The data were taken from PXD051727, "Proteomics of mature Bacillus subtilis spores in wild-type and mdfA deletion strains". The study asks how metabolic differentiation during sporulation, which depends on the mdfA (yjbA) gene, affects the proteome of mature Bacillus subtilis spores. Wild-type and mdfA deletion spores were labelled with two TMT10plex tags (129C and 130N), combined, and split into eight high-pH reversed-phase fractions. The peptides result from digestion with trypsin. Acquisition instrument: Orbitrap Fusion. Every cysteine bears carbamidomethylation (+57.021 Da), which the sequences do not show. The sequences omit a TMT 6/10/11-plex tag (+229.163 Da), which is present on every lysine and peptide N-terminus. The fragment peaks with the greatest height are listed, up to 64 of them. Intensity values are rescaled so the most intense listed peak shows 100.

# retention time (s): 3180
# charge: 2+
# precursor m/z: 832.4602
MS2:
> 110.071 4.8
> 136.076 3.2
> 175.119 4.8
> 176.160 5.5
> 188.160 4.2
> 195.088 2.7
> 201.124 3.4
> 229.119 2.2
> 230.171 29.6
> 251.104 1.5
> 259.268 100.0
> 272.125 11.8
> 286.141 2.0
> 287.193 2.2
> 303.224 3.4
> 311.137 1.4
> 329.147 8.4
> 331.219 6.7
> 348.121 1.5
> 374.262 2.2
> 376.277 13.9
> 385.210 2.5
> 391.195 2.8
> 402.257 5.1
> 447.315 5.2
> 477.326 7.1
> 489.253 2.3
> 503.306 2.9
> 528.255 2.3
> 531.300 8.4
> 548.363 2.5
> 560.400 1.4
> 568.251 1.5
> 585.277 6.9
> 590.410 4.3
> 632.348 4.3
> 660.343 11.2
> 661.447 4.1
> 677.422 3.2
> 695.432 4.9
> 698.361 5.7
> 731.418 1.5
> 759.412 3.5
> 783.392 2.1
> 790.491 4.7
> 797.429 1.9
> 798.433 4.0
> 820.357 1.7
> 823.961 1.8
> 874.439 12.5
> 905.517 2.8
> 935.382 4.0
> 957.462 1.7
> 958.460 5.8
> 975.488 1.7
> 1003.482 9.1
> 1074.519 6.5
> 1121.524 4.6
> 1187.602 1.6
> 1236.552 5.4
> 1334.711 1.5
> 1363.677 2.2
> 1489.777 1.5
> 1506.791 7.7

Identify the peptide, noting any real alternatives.
TAEEVDEALTK
Match probability: 0.99

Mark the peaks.
230.171 cleaved tag | 303.224 a1 | 331.219 b1 | 374.262 a2 | 376.277 y1 | 402.257 b2 | 477.326 y2 | 503.306 a3 | 531.300 b3 | 590.410 y3 | 632.348 a4 | 660.343 b4 | 661.447 y4 | 731.418 a5 | 759.412 b5 | 790.491 y5 | 874.439 b6 | 905.517 y6 | 975.488 a7 | 1003.482 b7 | 1074.519 b8 | 1187.602 b9